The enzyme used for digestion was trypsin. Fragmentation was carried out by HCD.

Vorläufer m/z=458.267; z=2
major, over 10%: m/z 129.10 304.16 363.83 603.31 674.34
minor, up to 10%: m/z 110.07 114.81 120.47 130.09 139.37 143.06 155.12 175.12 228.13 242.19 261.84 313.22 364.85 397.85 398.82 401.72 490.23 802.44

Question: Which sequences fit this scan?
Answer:
* IKALADER, confident, 99%

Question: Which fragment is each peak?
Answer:
- 175.12: y1
- 242.19: b2
- 304.16: y2
- 313.22: b3
- 401.72: y7^2
- 490.23: y4
- 603.31: y5
- 674.34: y6
- 802.44: y7